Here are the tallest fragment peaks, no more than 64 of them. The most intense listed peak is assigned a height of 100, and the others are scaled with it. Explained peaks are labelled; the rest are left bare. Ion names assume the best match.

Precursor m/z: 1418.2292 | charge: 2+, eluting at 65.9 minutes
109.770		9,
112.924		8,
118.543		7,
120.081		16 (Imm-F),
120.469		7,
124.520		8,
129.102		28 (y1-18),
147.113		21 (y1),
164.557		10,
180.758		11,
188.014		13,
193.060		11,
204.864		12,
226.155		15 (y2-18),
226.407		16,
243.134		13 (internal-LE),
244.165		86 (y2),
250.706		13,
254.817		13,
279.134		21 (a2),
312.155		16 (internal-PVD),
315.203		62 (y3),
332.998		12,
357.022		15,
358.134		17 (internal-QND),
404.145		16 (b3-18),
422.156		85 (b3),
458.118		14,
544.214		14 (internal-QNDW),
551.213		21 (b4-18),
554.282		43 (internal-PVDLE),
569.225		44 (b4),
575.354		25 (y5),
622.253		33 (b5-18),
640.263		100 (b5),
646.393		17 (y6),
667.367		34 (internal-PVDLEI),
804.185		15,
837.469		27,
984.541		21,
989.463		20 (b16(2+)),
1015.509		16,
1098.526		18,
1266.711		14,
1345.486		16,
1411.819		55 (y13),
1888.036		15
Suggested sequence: [Acetyl]-TYDFAIQNDWKPVDLEIVAFIAPK
Probability correct: 0.40

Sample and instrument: Sample species: Prevotella intermedia ATCC 25611 = DSM 20706. The sample: strain: ATCC 25611; medium: brain-heart infusion and tryptic soy broth with hemin, vitamin K and cysteine; time: 24 h growth. Protein cleavage by trypsin. The mass spectrometer was Orbitrap Fusion Lumos.